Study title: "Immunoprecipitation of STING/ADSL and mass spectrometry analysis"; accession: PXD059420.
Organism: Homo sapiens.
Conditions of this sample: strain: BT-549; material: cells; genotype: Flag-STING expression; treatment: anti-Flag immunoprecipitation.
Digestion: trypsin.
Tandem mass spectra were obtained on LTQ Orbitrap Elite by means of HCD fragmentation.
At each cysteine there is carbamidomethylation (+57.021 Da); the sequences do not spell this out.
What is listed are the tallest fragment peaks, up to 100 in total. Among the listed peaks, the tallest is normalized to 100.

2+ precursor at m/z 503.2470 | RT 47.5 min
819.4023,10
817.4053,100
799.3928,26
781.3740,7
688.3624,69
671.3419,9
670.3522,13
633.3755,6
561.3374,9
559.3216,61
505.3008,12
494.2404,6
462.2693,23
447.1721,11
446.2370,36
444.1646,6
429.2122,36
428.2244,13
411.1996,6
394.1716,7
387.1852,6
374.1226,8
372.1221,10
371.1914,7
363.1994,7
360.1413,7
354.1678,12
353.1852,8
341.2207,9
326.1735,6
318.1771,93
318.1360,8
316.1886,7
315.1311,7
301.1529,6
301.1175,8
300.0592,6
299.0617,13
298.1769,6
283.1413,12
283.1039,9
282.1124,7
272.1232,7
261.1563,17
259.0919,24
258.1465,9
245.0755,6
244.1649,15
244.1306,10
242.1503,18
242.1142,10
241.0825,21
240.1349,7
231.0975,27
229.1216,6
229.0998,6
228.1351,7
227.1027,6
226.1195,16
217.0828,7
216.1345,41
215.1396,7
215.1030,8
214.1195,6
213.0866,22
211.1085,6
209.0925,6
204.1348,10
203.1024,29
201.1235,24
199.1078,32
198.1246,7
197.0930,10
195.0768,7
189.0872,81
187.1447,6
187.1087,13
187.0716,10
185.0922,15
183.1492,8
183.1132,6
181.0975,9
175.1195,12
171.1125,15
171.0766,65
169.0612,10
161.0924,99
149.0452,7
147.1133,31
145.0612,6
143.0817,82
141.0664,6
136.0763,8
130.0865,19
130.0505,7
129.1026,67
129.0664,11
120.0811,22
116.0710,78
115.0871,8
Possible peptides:
1) STEELQGNK - 0.99
Modifications: none
Chemical formula: C40H68N12O18
Theoretical neutral mass: 1004.4775 Da
Precursor error: +2.0 ppm
Explained intensity: 55%
Bond coverage: 7 of 8
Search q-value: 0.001
Measured neutral mass: 1004.479 Da
Order not shown by the fragments: S1-T2
What each peak is:
- y7, 817.41
- a2, 161.09
- y3, 318.18
- b2, 189.09
- y6, 688.36
- y1-H2O, 129.10
- b2-H2O, 171.08
- y5, 559.32
- y4, 446.24
- y4-NH3, 429.21
- y1, 147.11
- TE-CO internal, 203.10
- TE internal, 231.10
- y7-H2O, 799.39
- EE internal, 259.09
- TE-H2O internal, 213.09
- EE-H2O internal, 241.08
- y1-NH3, 130.09
- LQ internal, 242.15
- y2, 261.16
- y4-H2O, 428.22
- y6-H2O, 670.35
- b4, 447.17
- y2-NH3, 244.13
- y6-NH3, 671.34
- ELQ-H2O internal, 353.19
- ELQ internal, 371.19
- TEE internal, 360.14
- precursor-H2O²⁺, 494.24
- y3-NH3, 301.15